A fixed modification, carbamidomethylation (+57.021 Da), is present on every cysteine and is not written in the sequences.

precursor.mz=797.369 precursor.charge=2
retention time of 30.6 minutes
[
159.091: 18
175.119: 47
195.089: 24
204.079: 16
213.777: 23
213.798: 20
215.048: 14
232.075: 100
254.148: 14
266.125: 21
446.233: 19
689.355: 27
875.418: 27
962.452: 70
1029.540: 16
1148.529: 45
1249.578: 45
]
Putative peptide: ACITWSADKDEAAR (secure)
Molecular formula: C66H104N20O24S; Calculated mass: 1592.7253 Da; Matched intensity: 76%; Bond coverage: 8 of 13; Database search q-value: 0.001; From protein: 2-octaprenyl-3-methyl-6-methoxy-1,4-benzoquinol hydroxylase (SAMN04488557_3302, A0A1I7NSY8); Measured neutral mass: 1592.723 Da; Residues whose order the peaks leave open: A1-C2, A7-D8, K9-D10, E11-A13
Assignments: W immonium (159.091) | y1 (175.119) | a2 (204.079) | b2 (232.075) | y4 (446.233) | y6 (689.355) | y8 (875.418) | y9 (962.452) | y10 (1148.529) | y11 (1249.578)

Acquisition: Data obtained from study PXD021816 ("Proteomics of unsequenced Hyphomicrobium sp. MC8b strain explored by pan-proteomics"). Source species: Hyphomicrobium sp. MC8b. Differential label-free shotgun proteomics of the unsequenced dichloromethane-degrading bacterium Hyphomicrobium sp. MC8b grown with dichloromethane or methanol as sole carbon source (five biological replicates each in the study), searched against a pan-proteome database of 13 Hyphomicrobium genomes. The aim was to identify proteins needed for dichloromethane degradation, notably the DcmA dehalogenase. Cell pellets lysed in LDS buffer with bead beating; short SDS-PAGE, single gel band in-gel trypsin digestion; nanoLC C18 90-min gradient on Q Exactive HF, Top20 data-dependent HCD, label-free quantification. Experimental condition: strain: MC8b; material: cells; medium: mineral minimal medium; time: exponential phase; genome: PRJEB40967. Digested with trypsin. Spectra from Q Exactive HF.